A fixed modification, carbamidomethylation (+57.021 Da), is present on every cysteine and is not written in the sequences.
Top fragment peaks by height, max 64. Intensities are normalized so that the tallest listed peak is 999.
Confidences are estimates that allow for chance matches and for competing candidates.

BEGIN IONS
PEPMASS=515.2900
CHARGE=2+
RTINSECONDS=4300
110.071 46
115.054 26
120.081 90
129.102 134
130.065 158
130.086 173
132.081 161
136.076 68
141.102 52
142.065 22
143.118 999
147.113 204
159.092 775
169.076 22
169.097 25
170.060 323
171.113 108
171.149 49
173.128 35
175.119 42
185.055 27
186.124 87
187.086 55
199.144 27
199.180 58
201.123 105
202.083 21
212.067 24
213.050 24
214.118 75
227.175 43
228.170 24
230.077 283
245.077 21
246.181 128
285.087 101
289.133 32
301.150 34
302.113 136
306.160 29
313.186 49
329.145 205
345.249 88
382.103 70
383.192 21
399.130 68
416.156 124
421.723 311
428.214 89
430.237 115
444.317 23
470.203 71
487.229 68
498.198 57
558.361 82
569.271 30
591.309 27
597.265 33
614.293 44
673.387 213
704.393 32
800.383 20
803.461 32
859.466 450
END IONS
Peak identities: y1 +K 147.113 | y2 +V 246.181 | y3 +V 345.249 | y4 +V 444.317 | y5 +N 558.361 | y6 +D 673.387 | y7 +W 859.466 | y7²⁺ 430.237 | b2 +GI 171.113 | y1-H2O 129.102 | y1-NH3 130.086 | y2-H2O 228.170 | y7-NH3²⁺ 421.723 | a2 143.118 | VV-CO internal 171.149 | NV-CO internal 186.124 | VV internal 199.144 | DN-CO internal 202.083 | NV internal 214.118 | DN internal 230.077 | WD internal 302.113 | NVV internal 313.186 | DNV internal 329.145 | WDN internal 416.156 | DNVV internal 428.214 | imm(W) 159.092
Peptide call: GIWDNVVVK (0.99)
Mods: none
Formula: C48H76N12O13
Precursor error: -0.0 ppm
Explained intensity: 69%
Cleavages seen: 7 of 8
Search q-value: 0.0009
From protein: BMA-CCT-6, isoform a (bma-cct-6, A0A0K0IYN9)
Precursor neutral mass: 1028.565 Da

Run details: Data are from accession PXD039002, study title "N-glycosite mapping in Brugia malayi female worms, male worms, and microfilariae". In terms of species, the sample is from Brugia malayi. Sample conditions: material: microfilariae; time: microfilariae; treatment: PNGase F deglycosylation in 18O water; extract: total tryptic peptides (no enrichment). Proteolytic enzyme: trypsin. Spectra were acquired by HCD fragmentation; the instrument was Q Exactive.